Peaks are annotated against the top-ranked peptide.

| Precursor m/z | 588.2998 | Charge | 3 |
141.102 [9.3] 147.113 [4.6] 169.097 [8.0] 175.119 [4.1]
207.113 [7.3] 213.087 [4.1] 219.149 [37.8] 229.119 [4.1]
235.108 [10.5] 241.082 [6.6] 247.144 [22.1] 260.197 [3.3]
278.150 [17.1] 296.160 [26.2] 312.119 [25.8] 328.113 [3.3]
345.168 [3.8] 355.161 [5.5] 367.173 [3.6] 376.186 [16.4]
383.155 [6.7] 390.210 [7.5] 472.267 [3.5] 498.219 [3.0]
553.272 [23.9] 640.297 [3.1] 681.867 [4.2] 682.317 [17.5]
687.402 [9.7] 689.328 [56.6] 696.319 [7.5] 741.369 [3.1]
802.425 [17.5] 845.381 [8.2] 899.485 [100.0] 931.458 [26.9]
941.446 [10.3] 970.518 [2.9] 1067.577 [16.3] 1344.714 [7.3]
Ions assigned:
m/z 147.11: y1+
m/z 260.20: y2+
m/z 687.40: y6+
m/z 802.43: y7+
m/z 899.49: y8+
m/z 970.52: y9+
m/z 1067.58: y10+
m/z 681.87: y13++
m/z 498.22: b5+
m/z 696.32: b7+
m/z 1344.71: y13-H2O+
m/z 241.08: b2-H2O+
m/z 312.12: b3-H2O+
m/z 383.16: b4-H2O+
m/z 278.15: PPT-H2O internal
m/z 296.16: PPT internal
m/z 328.11: PDD internal
m/z 640.30: PDDLAQ internal
Best hit: EEAAPPTPAPDDLAQLK
Assignment confidence: 0.99
Lower-ranked matches: n/a
Intensity explained: 47%; Backbone bonds with an ion: 9 of 16; From protein: Protein LYRIC (Mtdh, Q80WJ7); Neutral mass: 1761.878 Da; Residues whose order the peaks leave open: E1-A4, P6-T7, D12-Q15

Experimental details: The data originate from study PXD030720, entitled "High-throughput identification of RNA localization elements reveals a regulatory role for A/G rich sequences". Sample source (organism): Mus musculus. Sample details: material: RNA pull-down eluate from differentiated neuronal cell lysate; extract: desthiobiotinylated RNA affinity purification. Peptides were generated by digestion with trypsin. MS used: Q Exactive HF. Fragment m/z values are singly charged equivalents where a charge could be assigned, and as recorded otherwise.